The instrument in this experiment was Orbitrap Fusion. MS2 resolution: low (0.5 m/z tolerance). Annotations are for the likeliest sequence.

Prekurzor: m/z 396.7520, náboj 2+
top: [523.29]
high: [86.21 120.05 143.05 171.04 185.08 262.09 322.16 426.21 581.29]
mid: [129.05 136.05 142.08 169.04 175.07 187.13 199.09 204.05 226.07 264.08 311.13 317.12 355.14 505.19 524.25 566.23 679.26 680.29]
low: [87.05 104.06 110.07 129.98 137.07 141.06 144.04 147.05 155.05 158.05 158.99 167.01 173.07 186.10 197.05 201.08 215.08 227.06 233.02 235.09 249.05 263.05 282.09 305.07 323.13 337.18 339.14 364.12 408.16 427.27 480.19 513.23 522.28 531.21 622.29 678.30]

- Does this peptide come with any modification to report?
  Yes. Modification(s): a heavy SILAC label on R8.

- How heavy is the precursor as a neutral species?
  791.489 Da = 2 × (m/z − 1.00728).

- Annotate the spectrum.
  185.08 [y1 +R[Label:13C(6)15N(4)]], 355.14 [y3 +GI], 426.21 [y4 +A], 523.29 [y5 +P], 262.09 [y5 2+], 622.29 [y6 +V], 171.04 [b2 +GL], 167.01 [y1-H2O], 337.18 [y3-H2O], 143.05 [a2], 339.14 [a4], 86.21 [L/I immonium], 427.27 [y4 M+1], 524.25 [y5 M+1]

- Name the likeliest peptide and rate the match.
  1) GLVPAGIR[Label:13C(6)15N(4)] (99%)

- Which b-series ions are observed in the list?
  b2.

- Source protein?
  Mitochondrial dicarboxylate carrier (SLC25A10, Q9UBX3), residues 255 to 262.

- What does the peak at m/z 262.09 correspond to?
  m/z 262.09 represents y5 2+, namely the last 5 residues (PAGIR), charge 2+.